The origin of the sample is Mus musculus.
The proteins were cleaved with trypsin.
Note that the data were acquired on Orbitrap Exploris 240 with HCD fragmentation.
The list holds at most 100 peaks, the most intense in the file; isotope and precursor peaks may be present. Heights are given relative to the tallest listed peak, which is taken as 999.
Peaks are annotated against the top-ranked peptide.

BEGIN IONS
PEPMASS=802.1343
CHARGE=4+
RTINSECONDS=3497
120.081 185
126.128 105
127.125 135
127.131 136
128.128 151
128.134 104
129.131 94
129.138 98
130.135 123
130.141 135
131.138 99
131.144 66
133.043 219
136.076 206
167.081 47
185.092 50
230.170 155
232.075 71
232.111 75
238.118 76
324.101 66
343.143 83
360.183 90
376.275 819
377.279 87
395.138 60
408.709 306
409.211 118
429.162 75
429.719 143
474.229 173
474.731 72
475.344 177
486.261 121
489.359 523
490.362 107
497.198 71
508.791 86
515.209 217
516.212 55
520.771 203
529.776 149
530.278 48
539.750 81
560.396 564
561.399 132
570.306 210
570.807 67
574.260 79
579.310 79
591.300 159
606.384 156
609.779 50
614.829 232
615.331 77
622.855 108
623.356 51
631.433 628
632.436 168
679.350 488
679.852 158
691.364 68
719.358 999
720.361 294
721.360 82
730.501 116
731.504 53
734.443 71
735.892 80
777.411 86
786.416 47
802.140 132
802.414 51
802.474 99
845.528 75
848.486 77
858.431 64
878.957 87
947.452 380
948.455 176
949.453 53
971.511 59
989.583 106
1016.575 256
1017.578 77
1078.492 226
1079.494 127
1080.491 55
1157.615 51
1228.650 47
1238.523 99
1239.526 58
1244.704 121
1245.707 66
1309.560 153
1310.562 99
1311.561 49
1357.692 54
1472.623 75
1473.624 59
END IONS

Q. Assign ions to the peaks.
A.
mz,ion
376.275,y(1)
489.359,y(2)
560.396,y(3)
631.433,y(4)
730.501,y(5)
845.528,y(6)
989.583,y(8)
1244.704,y(11)
622.855,y(11)++
591.300,b(3)
719.358,b(4)
947.452,b(6)
1078.492,b(7)
1238.523,b(8)
1309.560,b(9)
1472.623,b(10)
691.364,a(4)
167.081,internal-PS-H2O
185.092,internal-PS
232.075,internal-C[Carbamidomethyl]A
324.101,internal-YC[Carbamidomethyl]
395.138,internal-C[Carbamidomethyl]AY
515.209,internal-PSAGSD
133.043,imm(C(cam))
136.076,imm(Y)
230.170,whole tag
126.128,reporter ion
127.125,reporter ion
127.131,reporter ion
128.128,reporter ion
128.134,reporter ion
129.131,reporter ion
129.138,reporter ion
130.135,reporter ion
130.141,reporter ion
131.138,reporter ion
131.144,reporter ion
377.279,y(1) M+1
490.362,y(2) M+1
516.212,internal-PSAGSD M+1
561.399,y(3) M+1
623.356,y(11)++ M+1
632.436,y(4) M+1
720.361,b(4) M+1
721.360,b(4) M+2
731.504,y(5) M+1
948.455,b(6) M+1
949.453,b(6) M+2
1079.494,b(7) M+1
1080.491,b(7) M+2
1239.526,b(8) M+1
1245.707,y(11) M+1
1310.562,b(9) M+1
1311.561,b(9) M+2
1473.624,b(10) M+1

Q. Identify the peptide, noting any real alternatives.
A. [TMT6plex]-MTEQPMMC[Carbamidomethyl]AYC[Carbamidomethyl]VTEPSAGSDVAAIK[TMT6plex], probability 0.99
Another precursor seems to contribute: [TMT6plex]-AYHEQLSVAEITNAC[Carbamidomethyl]FEPANQMVK[TMT6plex] [z=4] - y(2) 475.344, y(3) 606.384, y(4) 734.443, y(5) 848.486, b(5) 858.431, b(6) 971.511, y(7) 1016.575, b(8) 1157.615, b(9) 1228.650, b(10) 1357.692